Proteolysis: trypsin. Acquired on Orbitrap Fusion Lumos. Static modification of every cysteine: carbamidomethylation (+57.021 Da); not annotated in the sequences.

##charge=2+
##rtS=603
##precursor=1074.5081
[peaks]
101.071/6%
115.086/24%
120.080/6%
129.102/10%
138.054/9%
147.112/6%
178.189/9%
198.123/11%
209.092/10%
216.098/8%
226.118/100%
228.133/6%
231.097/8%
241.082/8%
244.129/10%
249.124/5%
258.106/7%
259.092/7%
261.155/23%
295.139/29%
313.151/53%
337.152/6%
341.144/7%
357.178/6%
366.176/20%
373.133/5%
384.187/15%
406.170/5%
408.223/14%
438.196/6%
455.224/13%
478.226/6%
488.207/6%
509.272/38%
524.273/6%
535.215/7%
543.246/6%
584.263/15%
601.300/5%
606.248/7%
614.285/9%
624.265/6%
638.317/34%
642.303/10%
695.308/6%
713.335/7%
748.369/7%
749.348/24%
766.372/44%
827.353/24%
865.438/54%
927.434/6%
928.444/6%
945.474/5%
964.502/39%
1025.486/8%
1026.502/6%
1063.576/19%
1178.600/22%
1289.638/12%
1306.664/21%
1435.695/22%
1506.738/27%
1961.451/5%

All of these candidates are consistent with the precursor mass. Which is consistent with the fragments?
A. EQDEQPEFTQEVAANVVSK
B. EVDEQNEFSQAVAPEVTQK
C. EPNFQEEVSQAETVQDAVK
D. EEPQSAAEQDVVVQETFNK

EEPQSAAEQDVVVQETFNK, listed as D.

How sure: 0.99
Interpreted peaks:
ion	m/z
imm. Q	101.071
imm. F	120.080
y1-H2O	129.102
y1	147.112
int. PQ-CO	198.123
int. QS	216.098
int. PQ	226.118
int. VQ	228.133
a2	231.097
b2-H2O	241.082
y2-NH3	244.129
int. TF	249.124
int. EQ	258.106
b2	259.092
y2	261.155
int. PQS-H2O	295.139
int. PQS	313.151
int. VQE	357.178
int. EQD	373.133
int. PQSA	384.187
y3	408.223
int. PQSAA	455.224
y4	509.272
int. PQSAAE	584.263
b6-H2O	624.265
y5	638.317
y6-H2O	748.369
y6-NH3	749.348
y6	766.372
y7	865.438
y17++	945.474
y8	964.502
y9	1063.576
y10	1178.600
y11-NH3	1289.638
y11	1306.664
y12	1435.695
y13	1506.738